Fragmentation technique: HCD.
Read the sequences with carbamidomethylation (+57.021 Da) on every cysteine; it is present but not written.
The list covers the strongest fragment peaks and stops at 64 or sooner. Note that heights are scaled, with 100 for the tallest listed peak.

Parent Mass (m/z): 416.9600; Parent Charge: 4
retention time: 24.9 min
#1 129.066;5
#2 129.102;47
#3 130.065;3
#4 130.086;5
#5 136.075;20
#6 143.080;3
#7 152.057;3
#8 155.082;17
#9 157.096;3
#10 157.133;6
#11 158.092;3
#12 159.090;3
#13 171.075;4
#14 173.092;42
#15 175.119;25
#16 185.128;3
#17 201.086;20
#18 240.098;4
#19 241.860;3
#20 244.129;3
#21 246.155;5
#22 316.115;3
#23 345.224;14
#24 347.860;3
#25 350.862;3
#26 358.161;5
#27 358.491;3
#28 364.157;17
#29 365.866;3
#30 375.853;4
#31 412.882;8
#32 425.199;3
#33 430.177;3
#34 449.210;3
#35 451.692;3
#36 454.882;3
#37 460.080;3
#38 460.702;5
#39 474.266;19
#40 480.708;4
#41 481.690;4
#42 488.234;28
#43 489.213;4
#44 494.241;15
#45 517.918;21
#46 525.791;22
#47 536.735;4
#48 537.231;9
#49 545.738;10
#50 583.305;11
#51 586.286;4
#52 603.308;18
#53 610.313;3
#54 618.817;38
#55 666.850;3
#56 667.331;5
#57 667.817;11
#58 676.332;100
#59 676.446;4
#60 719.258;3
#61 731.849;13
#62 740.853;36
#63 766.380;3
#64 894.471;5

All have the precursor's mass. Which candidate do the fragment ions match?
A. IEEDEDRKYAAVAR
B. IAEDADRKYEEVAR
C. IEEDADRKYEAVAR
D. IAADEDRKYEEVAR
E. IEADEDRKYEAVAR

Pick B, IAEDADRKYEEVAR.

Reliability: 0.99
Fragment matches:
- 175.119: y1
- 246.155: y2
- 345.224: y3
- 474.266: y4
- 603.308: y5
- 766.380: y6
- 894.471: y7
- 525.791: y8++
- 350.862: y8+++
- 583.305: y9++
- 618.817: y10++
- 412.882: y10+++
- 676.332: y11++
- 740.853: y12++
- 494.241: y12+++
- 517.918: y13+++
- 185.128: b2
- 158.092: y1-NH3
- 586.286: y5-NH3
- 610.313: y10-NH3++
- 667.331: y11-H2O++
- 667.817: y11-NH3++
- 731.849: y12-H2O++
- 157.133: a2
- 173.092: internal-AE-CO
- 201.086: internal-AE
- 316.115: internal-AED
- 358.161: internal-EEV
- 136.075: Y immonium